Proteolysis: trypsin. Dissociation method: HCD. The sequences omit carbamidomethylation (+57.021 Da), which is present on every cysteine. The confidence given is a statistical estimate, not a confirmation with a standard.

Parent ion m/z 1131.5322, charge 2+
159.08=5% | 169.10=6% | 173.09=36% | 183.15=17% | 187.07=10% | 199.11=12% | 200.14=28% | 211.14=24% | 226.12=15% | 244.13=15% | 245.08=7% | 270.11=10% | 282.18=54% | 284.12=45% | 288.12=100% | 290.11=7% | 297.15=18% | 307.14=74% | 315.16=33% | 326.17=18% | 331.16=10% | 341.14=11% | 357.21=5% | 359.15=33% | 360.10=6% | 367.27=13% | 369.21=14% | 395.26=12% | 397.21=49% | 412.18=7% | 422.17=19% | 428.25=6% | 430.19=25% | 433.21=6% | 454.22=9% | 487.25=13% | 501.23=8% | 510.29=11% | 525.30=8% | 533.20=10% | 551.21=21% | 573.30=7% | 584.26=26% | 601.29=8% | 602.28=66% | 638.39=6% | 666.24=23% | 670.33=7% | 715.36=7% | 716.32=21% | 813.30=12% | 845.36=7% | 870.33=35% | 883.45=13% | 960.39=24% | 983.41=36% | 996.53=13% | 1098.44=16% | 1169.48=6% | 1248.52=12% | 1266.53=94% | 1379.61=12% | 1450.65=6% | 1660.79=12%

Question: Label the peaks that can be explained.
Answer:
307.14 → y2 +CK
422.17 → y3 +D
551.21 → y4 +E
666.24 → y5 +D
813.30 → y6 +F
870.33 → y7 +G
983.41 → y8 +L
1098.44 → y9 +D
1169.48 → y10 +A
1266.53 → y11 +P
1379.61 → y12 +I
1450.65 → y13 +A
1660.79 → y15 +PL
173.09 → b2 +TA
288.12 → b3 +D
359.15 → b4 +A
487.25 → b5 +K
602.28 → b6 +D
883.45 → b9 +PLA
996.53 → b10 +I
290.11 → y2-NH3
533.20 → y4-H2O
1248.52 → y11-H2O
270.11 → b3-H2O
341.14 → b4-H2O
584.26 → b6-H2O
331.16 → a4
159.08 → int(AD-CO)
169.10 → int(PA)
183.15 → int(PL-CO)
187.07 → int(AD)
200.14 → int(AK)
211.14 → int(PL)
244.13 → int(KD)
245.08 → int(DE)
282.18 → int(PLA)
284.12 → int(PAD)
315.16 → int(DAK)
326.17 → int(DPL)
360.10 → int(DED)
395.26 → int(PLAI)
397.21 → int(DPLA)
430.19 → int(DAKD)
433.21 → int(DLGF)
601.29 → int(PADLGF)

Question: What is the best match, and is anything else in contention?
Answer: TADAKDPLAIPADLGFDEDCK (99%)

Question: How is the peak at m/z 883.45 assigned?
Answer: That peak, m/z 883.45, is b9: the first 9 residues (TADAKDPLA), charge 1+.